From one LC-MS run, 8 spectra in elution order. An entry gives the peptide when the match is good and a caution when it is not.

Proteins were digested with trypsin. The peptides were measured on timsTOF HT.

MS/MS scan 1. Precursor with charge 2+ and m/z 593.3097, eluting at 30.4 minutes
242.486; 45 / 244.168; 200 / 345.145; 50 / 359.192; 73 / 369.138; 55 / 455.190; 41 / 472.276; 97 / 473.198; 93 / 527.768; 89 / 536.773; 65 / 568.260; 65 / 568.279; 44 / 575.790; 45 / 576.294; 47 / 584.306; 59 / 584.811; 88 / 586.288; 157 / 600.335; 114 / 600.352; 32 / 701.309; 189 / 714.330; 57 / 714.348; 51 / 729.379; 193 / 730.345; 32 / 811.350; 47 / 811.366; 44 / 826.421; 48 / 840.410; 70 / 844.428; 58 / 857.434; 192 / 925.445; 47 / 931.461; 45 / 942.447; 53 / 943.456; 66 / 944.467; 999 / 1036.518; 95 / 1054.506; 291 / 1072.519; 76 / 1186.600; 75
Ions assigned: none made
Ranked matches: unidentified

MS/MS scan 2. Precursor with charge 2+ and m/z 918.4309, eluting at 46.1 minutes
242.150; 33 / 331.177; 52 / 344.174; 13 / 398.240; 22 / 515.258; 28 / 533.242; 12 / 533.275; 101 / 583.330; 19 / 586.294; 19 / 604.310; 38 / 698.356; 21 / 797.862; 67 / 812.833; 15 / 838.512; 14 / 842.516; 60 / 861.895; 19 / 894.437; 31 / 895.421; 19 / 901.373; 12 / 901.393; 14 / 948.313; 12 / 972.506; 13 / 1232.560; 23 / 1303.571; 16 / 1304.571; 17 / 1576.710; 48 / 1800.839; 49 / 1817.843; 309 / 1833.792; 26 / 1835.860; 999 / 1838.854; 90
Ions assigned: b2 242.150; y2-H2O 331.177; b4 398.240; y4-H2O 515.258; y4 533.275; b6 583.330; y5-H2O 586.294; y5 604.310; b7 698.356; y14²⁺ 797.862; y15²⁺ 861.895; y7 895.421; b11 1232.560; b12 1303.571; b12 13C 1304.571; y14-H2O 1576.710; p 1835.860
Ranked matches:
  IQVGNADQDYQAPSW[Oxidation]K, probability 0.70
  IQVGNADQDYQAP[Oxidation]SWK, probability 0.05
The site of the modification is ambiguous.

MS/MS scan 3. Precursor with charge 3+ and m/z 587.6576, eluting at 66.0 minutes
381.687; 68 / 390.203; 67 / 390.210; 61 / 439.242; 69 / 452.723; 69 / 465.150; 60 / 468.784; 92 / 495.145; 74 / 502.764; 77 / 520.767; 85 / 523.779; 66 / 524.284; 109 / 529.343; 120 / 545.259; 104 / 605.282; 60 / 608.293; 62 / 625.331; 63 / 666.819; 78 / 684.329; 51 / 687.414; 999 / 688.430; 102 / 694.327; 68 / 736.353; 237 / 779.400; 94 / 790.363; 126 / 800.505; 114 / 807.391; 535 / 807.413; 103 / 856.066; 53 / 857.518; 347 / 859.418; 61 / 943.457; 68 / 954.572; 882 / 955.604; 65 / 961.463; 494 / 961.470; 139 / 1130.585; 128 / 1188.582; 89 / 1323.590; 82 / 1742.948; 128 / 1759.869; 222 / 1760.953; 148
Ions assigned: b7²⁺ 452.723; y9-H2O²⁺ 468.784; y4 529.343; b4 608.293; y6 687.414; b5 736.353; b6-NH3 790.363; y7 800.505; b6 807.391; y8 857.518; b8-H2O 943.457; y9 954.572; b8 961.463; p 1760.953
Ranked matches:
  [Carbamidomethyl]-WLHNQAPGITGLIQR, probability 0.50
  WLH[Carbamidomethyl]NQAPGITGLIQR, probability 0.20
The site of the modification is ambiguous.

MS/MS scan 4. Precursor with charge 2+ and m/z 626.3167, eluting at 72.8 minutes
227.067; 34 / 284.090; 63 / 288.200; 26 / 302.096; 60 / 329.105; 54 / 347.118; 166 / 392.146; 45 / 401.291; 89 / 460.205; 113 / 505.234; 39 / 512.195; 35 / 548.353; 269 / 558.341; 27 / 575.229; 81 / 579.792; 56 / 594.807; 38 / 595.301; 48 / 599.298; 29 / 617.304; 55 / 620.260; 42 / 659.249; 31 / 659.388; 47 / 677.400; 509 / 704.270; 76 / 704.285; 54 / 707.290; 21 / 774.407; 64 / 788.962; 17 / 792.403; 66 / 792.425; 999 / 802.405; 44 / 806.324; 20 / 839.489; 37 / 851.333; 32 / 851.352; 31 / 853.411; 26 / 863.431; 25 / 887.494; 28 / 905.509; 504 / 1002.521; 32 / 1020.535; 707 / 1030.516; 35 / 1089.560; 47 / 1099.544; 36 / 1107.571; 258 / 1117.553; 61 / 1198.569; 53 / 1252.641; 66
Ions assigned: y2 288.200; b3-H2O 329.105; b3 347.118; internal DEF 392.146; y3 401.291; b4 460.205; y4 548.353; b5 575.229; p-H2O²⁺ 617.304; y5-H2O 659.388; y5 677.400; b6 704.270; y6-H2O 774.407; y6 792.425; b7 851.333; y7-H2O 887.494; y7 905.509; y8-H2O 1002.521; y8 1020.535; y9-H2O 1089.560; y9 1107.571
Ranked matches:
  [Carbamidomethyl]-SSDLDEFILR, probability 0.85
Stretches of unproven order: L9-R10

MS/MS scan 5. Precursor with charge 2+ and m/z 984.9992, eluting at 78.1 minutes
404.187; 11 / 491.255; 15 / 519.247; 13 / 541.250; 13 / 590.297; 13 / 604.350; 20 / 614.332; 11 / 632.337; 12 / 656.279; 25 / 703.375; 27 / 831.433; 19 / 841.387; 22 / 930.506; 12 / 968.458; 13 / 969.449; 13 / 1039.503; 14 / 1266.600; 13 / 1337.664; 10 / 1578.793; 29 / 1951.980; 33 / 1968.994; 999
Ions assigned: y3 404.187; b6 519.247; y4 541.250; b7-H2O 614.332; b7 632.337; y5 656.279; b8 703.375; b10 831.433; b11 930.506; y9 968.458; y10 1039.503; y13 1266.600; y14 1337.664; y17 1578.793; p 1968.994
Ranked matches:
  YGGLGALAGAVAGAAIDHNN[Deamidated]R, probability 0.50
  YGGLGALAGAVAGAAIDHN[Deamidated]NR, probability 0.45
The site of the modification is ambiguous.

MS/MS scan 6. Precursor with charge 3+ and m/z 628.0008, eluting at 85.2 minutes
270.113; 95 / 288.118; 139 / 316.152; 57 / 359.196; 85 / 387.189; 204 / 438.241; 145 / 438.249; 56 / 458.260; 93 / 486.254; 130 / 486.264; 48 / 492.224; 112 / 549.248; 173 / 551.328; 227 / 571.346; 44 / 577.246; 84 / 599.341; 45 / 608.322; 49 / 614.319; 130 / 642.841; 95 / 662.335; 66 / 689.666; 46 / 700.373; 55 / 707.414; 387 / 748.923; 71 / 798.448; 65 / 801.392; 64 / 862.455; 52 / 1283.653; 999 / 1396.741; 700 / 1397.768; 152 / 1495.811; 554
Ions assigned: b3-H2O 270.113; b3 288.118; internal SEV 316.152; b4 387.189; y4 438.249; a5 458.260; b5 486.254; y5 551.328; a6 571.346; b6 599.341; y7 707.414; y17²⁺ 862.455; y13 1283.653; y14 1396.741; y15 1495.811
Ranked matches:
  ASEVVIGGAN[Ammonia-loss]FFGVLGHPK, probability 0.35

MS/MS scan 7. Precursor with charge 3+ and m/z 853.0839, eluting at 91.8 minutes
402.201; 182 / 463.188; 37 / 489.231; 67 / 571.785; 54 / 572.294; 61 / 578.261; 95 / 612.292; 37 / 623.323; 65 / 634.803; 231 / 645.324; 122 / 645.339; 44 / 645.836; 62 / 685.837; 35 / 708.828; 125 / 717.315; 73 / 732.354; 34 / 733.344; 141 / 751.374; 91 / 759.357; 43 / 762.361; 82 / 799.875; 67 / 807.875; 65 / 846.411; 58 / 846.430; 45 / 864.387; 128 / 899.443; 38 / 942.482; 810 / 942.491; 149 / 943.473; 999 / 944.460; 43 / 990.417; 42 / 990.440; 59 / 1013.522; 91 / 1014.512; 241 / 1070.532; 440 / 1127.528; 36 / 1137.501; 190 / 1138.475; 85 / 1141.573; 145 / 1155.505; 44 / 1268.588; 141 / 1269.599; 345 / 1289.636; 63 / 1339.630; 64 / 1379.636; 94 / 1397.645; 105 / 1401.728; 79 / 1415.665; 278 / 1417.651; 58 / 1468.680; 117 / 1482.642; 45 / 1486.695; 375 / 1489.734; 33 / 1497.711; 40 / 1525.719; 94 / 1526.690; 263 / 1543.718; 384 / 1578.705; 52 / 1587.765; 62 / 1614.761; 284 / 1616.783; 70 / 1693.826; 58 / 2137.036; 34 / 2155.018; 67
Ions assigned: b4 402.201; b5 489.231; y11²⁺ 571.785; y12²⁺ 645.324; b7 717.315; y6 733.344; y7 846.430; b8 864.387; y8 943.473; b10-H2O 990.417; y9 1014.512; b11-H2O 1137.501; b11-NH3 1138.475; b11 1155.505; b12 1268.588; y12 1289.636; b13-H2O 1397.645; b13 1415.665; b14-H2O 1468.680; b14 1486.695; b15-H2O 1525.719; b15-NH3 1526.690; b15 1543.718; b16 1614.761; y16 1693.826
Ranked matches:
  STNVSNNFGSFLFAGAPLDN[Deamidated]DQIK, probability 0.35
  STNVSNNFGSFLFAGAPLDNDQIK via the M+1 peak, probability 0.10
  STNVSNNFGSFLFAGAPLDNDQ[Deamidated]IK, probability 0.05

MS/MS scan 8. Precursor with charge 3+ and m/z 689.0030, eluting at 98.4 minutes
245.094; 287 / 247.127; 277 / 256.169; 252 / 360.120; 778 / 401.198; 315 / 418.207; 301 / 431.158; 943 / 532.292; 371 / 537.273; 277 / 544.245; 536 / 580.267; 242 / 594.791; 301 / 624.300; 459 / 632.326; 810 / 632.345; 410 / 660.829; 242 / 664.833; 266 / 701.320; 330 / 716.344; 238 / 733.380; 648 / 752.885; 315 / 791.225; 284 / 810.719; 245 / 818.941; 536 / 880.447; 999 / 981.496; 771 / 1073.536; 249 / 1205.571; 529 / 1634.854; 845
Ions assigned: b2 245.094; b3 360.120; y3 418.207; b4 431.158; b5 544.245; y5 632.345; y6-NH3 716.344; y6 733.380; y13-NH3²⁺ 752.885; y7 880.447; y8 981.496; y10-H2O 1205.571; y14 1634.854
Ranked matches:
  FN[Ammonia-loss]DALANLNQTFTTLENR, probability 0.70